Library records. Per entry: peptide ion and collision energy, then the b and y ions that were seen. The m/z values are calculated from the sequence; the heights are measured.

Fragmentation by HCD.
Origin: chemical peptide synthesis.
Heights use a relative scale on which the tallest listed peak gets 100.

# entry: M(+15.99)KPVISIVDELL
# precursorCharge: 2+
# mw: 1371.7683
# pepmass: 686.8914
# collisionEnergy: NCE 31
#m/z  rel_int  annotation
132.102  17  y1
245.186  46  y2
276.138  27  b2
336.691  9  b6^2+
374.229  2  y3
393.233  24  b7^2+
442.767  19  b8^2+
472.259  11  b4
500.281  68  b9^2+
564.802  20  b10^2+
585.343  41  b5
672.375  48  b6
785.459  84  b7
884.527  44  b8
999.554  50  b9
1128.597  100  b10
1241.681  5  b11

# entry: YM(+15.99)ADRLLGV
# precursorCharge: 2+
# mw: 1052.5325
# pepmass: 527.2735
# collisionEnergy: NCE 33
#m/z  rel_int  annotation
118.086  7  y1
175.108  15  y2
288.192  2  y3
311.106  9  b2
327.139  6  b5^2+
382.143  1  b3
383.681  6  b6^2+
440.223  1  b7^2+
445.742  4  y8^2+
468.734  1  b8^2+
557.377  7  y5
653.271  8  b5
672.404  13  y6
743.441  100  y7
766.355  12  b6
879.439  8  b7
890.476  19  y8
936.461  5  b8

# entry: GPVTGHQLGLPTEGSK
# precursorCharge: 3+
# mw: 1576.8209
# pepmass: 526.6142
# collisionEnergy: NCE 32
#m/z  rel_int  annotation
147.113  17  y1
155.081  56  b2
234.145  5  y2
254.150  9  b3
291.166  16  y3
309.658  46  y6^2+
339.172  4  b7^2+
355.198  3  b4
395.714  3  b8^2+
412.219  3  b5
420.209  9  y4
521.257  20  y5
549.278  7  b6
583.812  17  y11^2+
612.323  14  y12^2+
618.309  100  y6
644.338  3  b13^2+
662.846  43  y13^2+
677.337  7  b7
712.381  39  y14^2+
731.393  10  y7
788.415  36  y8
790.421  8  b8
847.442  21  b9
901.499  19  y9
960.526  9  b10
1029.557  10  y10

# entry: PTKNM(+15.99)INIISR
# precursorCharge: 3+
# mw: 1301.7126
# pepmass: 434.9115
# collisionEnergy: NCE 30
#m/z  rel_int  annotation
175.119  35  y1
188.121  1  y3^2+
199.108  7  b2
244.663  1  y4^2+
262.151  35  y2
294.644  8  b5^2+
327.203  5  b3
351.186  8  b6^2+
375.235  100  y3
408.208  6  b7^2+
441.246  5  b4
464.750  2  b8^2+
488.319  72  y4
552.813  15  y9^2+
588.281  14  b5
602.362  99  y5
603.337  45  y10^2+
701.365  7  b6
715.446  13  y6
815.408  6  b7
862.482  4  y7
976.524  16  y8

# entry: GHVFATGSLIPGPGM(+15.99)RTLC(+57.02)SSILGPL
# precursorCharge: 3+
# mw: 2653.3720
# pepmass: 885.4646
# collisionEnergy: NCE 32
#m/z  rel_int  annotation
195.088  14  b2
229.155  100  y2
286.176  50  y3
294.156  17  b3
399.260  9  y4
441.224  8  b4
512.262  14  b5
613.309  9  b6
670.331  4  b7
757.363  11  b8
836.431  5  y16^2+
870.447  20  b9
983.531  35  b10
1072.025  7  b21^2+
1128.567  4  b22^2+
1213.620  5  b24^2+

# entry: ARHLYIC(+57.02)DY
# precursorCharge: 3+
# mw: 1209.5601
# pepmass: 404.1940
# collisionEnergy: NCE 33
#m/z  rel_int  annotation
182.081  49  y1
228.146  10  b2
239.648  11  b4^2+
297.108  3  y2
321.180  31  b5^2+
365.204  31  b3
377.722  8  b6^2+
457.737  1  b7^2+
478.288  81  b4
515.250  1  b8^2+
641.352  100  b5
754.436  19  b6

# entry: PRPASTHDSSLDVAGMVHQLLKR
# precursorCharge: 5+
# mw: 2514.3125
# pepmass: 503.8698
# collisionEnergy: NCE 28
#m/z  rel_int  annotation
175.119  4  y1
254.161  2  b2
303.214  1  y2
361.215  4  y9^3+
384.894  9  y10^3+
397.753  9  y6^2+
416.298  2  y3
422.202  6  b12^3+
431.712  3  b8^2+
447.288  6  y7^2+
475.228  3  b9^2+
512.808  8  y8^2+
518.744  13  b10^2+
529.382  3  y4
541.319  67  y9^2+
575.286  6  b11^2+
576.837  49  y10^2+
626.371  6  y11^2+
632.799  100  b12^2+
657.441  4  y5
682.334  20  b13^2+
683.885  6  y12^2+
746.363  3  b15^2+
794.500  4  y6